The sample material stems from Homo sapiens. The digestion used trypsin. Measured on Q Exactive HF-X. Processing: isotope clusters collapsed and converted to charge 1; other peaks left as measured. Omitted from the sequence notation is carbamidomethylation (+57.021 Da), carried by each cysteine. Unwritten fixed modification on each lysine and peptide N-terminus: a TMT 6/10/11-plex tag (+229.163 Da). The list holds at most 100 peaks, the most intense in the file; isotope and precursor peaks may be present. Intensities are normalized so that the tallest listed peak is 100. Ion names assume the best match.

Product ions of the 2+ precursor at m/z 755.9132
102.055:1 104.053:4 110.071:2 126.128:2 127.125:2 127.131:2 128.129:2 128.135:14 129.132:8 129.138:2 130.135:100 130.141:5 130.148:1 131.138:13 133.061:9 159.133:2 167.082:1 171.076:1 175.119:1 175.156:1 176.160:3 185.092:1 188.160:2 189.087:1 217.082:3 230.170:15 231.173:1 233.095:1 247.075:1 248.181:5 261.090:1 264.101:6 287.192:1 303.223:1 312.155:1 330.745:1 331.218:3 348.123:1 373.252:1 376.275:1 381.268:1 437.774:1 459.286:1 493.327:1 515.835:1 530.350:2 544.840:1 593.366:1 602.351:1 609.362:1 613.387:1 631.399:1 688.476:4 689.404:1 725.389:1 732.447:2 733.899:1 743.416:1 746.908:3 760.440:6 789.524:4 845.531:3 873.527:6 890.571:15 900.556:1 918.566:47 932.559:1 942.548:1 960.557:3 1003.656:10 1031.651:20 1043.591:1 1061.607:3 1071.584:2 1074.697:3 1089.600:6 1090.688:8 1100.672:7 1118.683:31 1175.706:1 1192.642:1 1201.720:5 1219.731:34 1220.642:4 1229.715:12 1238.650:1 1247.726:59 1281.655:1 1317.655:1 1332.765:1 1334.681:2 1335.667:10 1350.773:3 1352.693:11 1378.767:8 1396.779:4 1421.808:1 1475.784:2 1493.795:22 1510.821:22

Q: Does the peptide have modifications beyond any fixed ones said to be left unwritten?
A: No, there is none to report.

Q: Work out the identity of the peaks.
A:
y1 +N 133.061
y2 +M 264.101
b1 +T 331.218
b2 +K 688.476
b3 +T 789.524
b4 +E 918.566
b5 +I 1031.651
b6 +S 1118.683
b7 +E 1247.726
b8 +M 1378.767
y2-NH3 247.075
b4-H2O 900.556
b6-H2O 1100.672
b7-H2O 1229.715
a1 303.223
a4 890.571
a5 1003.656
a6 1090.688
a7 1219.731
a8 1350.773
precursor-H2O++ 746.908
precursor 1510.821
int(SE-CO) 189.087
int(SE) 217.082
int(EM-CO) 233.095
int(EM) 261.090
int(SEM) 348.123
immonium E 102.055
immonium M 104.053
cleaved tag 230.170
reporter ion 126.128
reporter ion 127.125
reporter ion 127.131
reporter ion 128.129
reporter ion 128.135
reporter ion 129.132
reporter ion 129.138
reporter ion 130.135
reporter ion 130.141
reporter ion 130.148
reporter ion 131.138
cleaved tag 13C 231.173

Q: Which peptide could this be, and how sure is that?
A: TKTEISEMN
Confidence: 99%

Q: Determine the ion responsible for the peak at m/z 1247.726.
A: The identity of the m/z 1247.726 peak is b7: the first 7 residues (TKTEISE), charge 1+.

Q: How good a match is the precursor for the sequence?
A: Taking 755.9130 as the calculated m/z, the error equals +0.3 ppm.